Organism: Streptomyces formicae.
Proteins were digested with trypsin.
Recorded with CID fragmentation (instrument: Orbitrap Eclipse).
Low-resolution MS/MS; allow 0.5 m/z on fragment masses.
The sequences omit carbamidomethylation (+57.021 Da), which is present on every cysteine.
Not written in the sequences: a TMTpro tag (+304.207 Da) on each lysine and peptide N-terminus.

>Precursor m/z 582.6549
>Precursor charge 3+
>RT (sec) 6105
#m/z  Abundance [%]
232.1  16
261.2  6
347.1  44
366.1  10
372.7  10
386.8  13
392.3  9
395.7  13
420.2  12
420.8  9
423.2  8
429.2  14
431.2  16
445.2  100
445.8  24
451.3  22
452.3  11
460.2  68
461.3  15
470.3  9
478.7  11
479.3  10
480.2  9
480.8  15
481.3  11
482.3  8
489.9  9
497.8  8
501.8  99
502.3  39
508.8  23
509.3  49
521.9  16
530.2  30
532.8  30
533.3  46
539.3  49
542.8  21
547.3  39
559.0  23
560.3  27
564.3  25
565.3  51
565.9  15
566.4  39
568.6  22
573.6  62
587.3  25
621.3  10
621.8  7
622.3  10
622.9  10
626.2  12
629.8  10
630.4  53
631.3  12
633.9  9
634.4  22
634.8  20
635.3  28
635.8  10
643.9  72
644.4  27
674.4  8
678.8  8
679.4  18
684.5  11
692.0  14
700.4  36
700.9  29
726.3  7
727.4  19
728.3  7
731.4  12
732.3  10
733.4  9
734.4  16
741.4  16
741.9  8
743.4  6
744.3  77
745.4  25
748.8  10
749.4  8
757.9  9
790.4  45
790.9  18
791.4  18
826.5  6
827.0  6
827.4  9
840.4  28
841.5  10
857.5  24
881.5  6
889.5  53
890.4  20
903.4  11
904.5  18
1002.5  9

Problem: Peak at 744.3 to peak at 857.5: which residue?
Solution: Subtraction gives 113.2, which matches the residue mass of leucine or isoleucine (L/I) (113.1).

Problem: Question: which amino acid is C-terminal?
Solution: R, arginine.

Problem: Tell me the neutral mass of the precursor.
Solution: It comes to 1744.943 Da, via (m/z − 1.00728) × 3.

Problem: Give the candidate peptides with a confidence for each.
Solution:
1) SWPDVLNGLLDGR (99%)

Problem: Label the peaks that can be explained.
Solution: y2 +GR 232.1, y3 +D 347.1, y4 +L 460.2, y6 +GL 630.4, y7 +N 744.3, y7(2+) 372.7, y8 +L 857.5, y8(2+) 429.2, y9(2+) +V 478.7, b1 +S 392.3, b4 +WPD 790.4, b5 +V 889.5, b6 +L 1002.5, b6(2+) 501.8, b7(2+) +N 559.0, b8(2+) +G 587.3, b9(2+) +L 643.9, b10(2+) +L 700.4, b11(2+) +D 757.9, y7-H2O 726.3, b2-H2O 560.3, y4 M+1 461.3, y6 M+1 631.3, y7 M+1 745.4, b5 M+1 890.4

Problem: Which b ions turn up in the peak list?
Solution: b1, b4, b5, b6, b7, b8, b9, b10 and b11.

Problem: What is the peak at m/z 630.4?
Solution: m/z 630.4: y6, the last 6 residues (GLLDGR), charge 1+.